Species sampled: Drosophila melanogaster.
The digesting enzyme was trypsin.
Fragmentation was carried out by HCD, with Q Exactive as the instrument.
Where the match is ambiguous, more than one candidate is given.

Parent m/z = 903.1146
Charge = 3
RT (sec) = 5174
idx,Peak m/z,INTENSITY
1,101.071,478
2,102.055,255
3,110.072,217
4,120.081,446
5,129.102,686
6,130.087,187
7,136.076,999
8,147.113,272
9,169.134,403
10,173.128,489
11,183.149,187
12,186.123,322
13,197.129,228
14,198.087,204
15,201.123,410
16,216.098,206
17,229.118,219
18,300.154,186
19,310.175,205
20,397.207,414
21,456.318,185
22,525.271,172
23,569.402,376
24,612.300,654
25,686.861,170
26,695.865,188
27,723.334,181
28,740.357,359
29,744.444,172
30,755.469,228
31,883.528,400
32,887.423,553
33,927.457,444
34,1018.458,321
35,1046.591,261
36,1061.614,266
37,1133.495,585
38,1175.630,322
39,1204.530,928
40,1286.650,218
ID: KLTLLGEQYEQSIADMFQSQSYK - confident, 99%
Modified residues: none | Elemental formula: C120H187N29O40S | Calculated mass: 2706.3211 Da | Precursor error: +0.3 ppm | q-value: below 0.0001 | Protein: Serine/threonine-protein kinase Tao (Tao, Q0KHQ5) | Species: Drosophila melanogaster | Observed mass: 2706.322 Da
Identified fragments:
  136.076 immonium Y
  1204.530 y10
  129.102 y1-H2O
  612.300 y5
  1133.495 y9
  887.423 y7
  173.128 int SI-CO
  101.071 immonium Q
  120.081 immonium F
  397.207 y3
  201.123 int SI
  883.528 b8
  569.402 b5
  740.357 y6
  1175.630 b10
  1018.458 y8
  147.113 y1
  1046.591 b9
  102.055 immonium E
  755.469 b7
  1286.650 b11-NH3
  216.098 int QS
  310.175 y2
  198.087 int QS-H2O
  695.865 b12 2+
  130.087 y1-NH3
  300.154 int LGE
  456.318 b4
  723.334 y6-NH3
  525.271 y4
  686.861 b12-H2O 2+